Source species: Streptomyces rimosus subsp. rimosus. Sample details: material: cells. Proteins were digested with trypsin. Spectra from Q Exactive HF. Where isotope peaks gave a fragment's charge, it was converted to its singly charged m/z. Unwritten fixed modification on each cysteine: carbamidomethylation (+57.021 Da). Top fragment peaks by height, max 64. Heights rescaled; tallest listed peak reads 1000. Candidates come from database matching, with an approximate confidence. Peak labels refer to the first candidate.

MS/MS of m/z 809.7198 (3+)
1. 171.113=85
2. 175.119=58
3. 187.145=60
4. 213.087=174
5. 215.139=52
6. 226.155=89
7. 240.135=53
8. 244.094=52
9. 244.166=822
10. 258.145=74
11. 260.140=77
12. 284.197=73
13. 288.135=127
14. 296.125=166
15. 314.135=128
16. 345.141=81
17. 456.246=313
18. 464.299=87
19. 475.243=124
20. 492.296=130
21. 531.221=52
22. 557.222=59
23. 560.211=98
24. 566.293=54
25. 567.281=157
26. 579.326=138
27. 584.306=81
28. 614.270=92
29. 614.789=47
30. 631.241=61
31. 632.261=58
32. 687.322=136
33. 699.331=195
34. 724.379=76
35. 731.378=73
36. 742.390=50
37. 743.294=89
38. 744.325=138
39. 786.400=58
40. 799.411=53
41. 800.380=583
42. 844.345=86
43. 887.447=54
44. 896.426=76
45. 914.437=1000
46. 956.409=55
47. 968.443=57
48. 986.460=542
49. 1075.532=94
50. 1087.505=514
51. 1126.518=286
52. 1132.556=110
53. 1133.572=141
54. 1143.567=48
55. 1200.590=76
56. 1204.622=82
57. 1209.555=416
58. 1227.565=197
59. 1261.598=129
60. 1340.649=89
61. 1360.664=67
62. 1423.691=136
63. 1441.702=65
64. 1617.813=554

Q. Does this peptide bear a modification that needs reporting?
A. Modifications to report: none.

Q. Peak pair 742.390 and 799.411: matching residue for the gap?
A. Observed difference: 57.021. Matching residue: glycine (G). Residue mass: 57.021.

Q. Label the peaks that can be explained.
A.
y2 +PK 244.166
y4 +PD 456.246
y5 +Q 584.306
y6 +D 699.331
y7 +T 800.380
y8 +W 986.460
y9 +T 1087.505
y10 +L 1200.590
y17^2+ 968.443
b2 +AV 171.113
b3 +I 284.197
b5 +AH 492.296
b6 +S 579.326
b7 +Y 742.390
b8 +G 799.411
b9 +D 914.437
b11 +PD 1126.518
b12 +T 1227.565
b13 +L 1340.649
b14 +T 1441.702
y2-H2O 226.155
y5-H2O 566.293
y5-NH3 567.281
b7-H2O 724.379
b9-H2O 896.426
b12-H2O 1209.555
b14-H2O 1423.691
a5 464.299
int. TL-CO 187.145
int. DP 213.087
int. TL 215.139
int. DQ 244.094
int. TW-CO 260.140
int. TW 288.135
int. PDT-H2O 296.125
int. PDT 314.135
int. TDQ 345.141
int. WTDQ 531.221

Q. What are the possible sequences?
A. AVIAHSYGDPDTLTWTDQPDPK (very strong)